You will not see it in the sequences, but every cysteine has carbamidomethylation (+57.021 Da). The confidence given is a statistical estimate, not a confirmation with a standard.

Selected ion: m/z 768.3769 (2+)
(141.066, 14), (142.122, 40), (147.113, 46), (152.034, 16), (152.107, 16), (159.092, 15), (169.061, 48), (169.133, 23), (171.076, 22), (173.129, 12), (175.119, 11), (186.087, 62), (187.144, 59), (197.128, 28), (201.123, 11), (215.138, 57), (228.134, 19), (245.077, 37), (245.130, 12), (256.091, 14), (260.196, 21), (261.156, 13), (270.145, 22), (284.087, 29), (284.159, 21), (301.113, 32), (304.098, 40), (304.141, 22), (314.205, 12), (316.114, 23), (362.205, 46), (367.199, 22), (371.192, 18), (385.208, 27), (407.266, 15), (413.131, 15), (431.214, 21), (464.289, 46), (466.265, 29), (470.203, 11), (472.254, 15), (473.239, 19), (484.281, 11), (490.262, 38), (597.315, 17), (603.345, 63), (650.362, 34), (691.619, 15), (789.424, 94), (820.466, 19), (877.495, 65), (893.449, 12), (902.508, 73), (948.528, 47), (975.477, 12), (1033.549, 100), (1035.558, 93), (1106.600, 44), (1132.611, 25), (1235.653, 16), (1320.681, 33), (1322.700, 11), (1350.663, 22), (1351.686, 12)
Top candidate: GQDEASAGGLWGFIK, 99%
PTMs: none
Calculated mass: 1534.7416 Da
Mass error: -1.5 ppm
Bond coverage: 12 of 14
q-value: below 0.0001
Measured neutral mass: 1534.739 Da
Fragment assignments:
(141.066, 14) "?", (142.122, 40) "?", (147.113, 46) "y1+", (152.034, 16) "?", (152.107, 16) "?", (159.092, 15) "Imm-W", (169.061, 48) "b2-NH3+", (169.133, 23) "?", (171.076, 22) "?", (173.129, 12) "?", (175.119, 11) "?", (186.087, 62) "b2+", (187.144, 59) "?", (197.128, 28) "?", (201.123, 11) "?", (215.138, 57) "?", (228.134, 19) "int(GGL)", (245.077, 37) "?", (245.130, 12) "?", (256.091, 14) "?", (260.196, 21) "y2+", (261.156, 13) "?", (270.145, 22) "?", (284.087, 29) "b3-NH3+", (284.159, 21) "?", (301.113, 32) "b3+", (304.098, 40) "?", (304.141, 22) "?", (314.205, 12) "?", (316.114, 23) "int(DEA)", (362.205, 46) "?", (367.199, 22) "?", (371.192, 18) "?", (385.208, 27) "?", (407.266, 15) "y3+", (413.131, 15) "b4-NH3+", (431.214, 21) "?", (464.289, 46) "y4+", (466.265, 29) "?", (470.203, 11) "?", (472.254, 15) "?", (473.239, 19) "?", (484.281, 11) "?", (490.262, 38) "?", (597.315, 17) "?", (603.345, 63) "?", (650.362, 34) "y5+", (691.619, 15) "?", (789.424, 94) "?", (820.466, 19) "y7+", (877.495, 65) "y8+", (893.449, 12) "?", (902.508, 73) "?", (948.528, 47) "y9+", (975.477, 12) "?", (1033.549, 100) "?", (1035.558, 93) "y10+", (1106.600, 44) "y11+", (1132.611, 25) "?", (1235.653, 16) "y12+", (1320.681, 33) "?", (1322.700, 11) "?", (1350.663, 22) "y13+", (1351.686, 12) "?"
Probable co-eluting peptide: LTSTVMLWLQTNK/2 at m/z 767.92, with b2+ 215.138, y2+ 261.156, y3+ 362.205, y4+ 490.262, y5+ 603.345, y6+ 789.424, y7+ 902.508, y8+ 1033.549, y9+ 1132.611

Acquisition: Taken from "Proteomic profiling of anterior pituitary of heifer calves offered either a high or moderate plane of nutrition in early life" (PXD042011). The sample derives from Bos taurus. Recorded for this sample: material: anterior pituitary; time: 21 weeks of age. The protein sample was treated with trypsin for digestion. The fragmentation method was HCD, and the measurements were made on Q Exactive HF.